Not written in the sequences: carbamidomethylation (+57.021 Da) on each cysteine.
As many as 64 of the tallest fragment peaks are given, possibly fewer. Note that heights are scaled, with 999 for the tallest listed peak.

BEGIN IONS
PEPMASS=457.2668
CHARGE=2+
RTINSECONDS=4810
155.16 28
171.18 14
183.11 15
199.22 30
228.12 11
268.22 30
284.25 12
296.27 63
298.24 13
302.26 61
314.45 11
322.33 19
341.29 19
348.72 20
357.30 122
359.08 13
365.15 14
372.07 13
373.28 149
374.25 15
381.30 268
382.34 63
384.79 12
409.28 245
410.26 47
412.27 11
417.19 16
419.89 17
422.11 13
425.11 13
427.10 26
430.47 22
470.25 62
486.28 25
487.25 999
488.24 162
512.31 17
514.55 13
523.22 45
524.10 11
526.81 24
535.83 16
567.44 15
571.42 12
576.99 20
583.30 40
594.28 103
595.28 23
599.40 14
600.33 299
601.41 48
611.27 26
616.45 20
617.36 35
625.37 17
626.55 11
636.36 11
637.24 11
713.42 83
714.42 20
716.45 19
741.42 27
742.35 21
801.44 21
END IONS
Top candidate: EALINAFK[Label:13C(6)15N(2)] (near certain)
Formula: C36[13C]6H68N8[15N]2O12
Share of listed intensity explained: 72%
Cleavages seen: 6 of 7
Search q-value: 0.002
Order not shown by the fragments: E1-A2
Matched peaks:
- y1, 155.16
- b3-H2O, 296.27
- y2, 302.26
- y6 2+, 357.30
- y3, 373.28
- y3 M+1, 374.25
- b4-H2O, 409.28
- b4-H2O M+1, 410.26
- b4, 427.10
- y4-NH3, 470.25
- y4, 487.25
- y4 M+1, 488.24
- b5-H2O, 523.22
- b5-H2O M+1, 524.10
- y5-NH3, 583.30
- b6-H2O, 594.28
- y5, 600.33
- y5 M+1, 601.41
- y6, 713.42
- y6 M+1, 714.42
- b7-H2O, 741.42

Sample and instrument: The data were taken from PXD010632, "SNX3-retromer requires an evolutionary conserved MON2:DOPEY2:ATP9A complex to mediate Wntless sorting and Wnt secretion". The sample was taken from Homo sapiens. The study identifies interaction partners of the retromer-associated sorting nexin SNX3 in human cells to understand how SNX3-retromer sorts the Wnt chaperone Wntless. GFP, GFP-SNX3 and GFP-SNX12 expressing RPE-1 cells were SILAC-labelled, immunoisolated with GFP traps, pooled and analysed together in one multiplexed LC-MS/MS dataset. Recorded for this sample: strain: RPE-1; material: cell lysate; extract: GFP nanotrap immunoprecipitation; silac channels: GFP (light), GFP-SNX3 (medium), GFP-SNX12 (heavy). The protease here was trypsin. Instrument = LTQ Orbitrap Velos; fragmentation = CID. The fragment scans are low resolution (about ±0.5 m/z).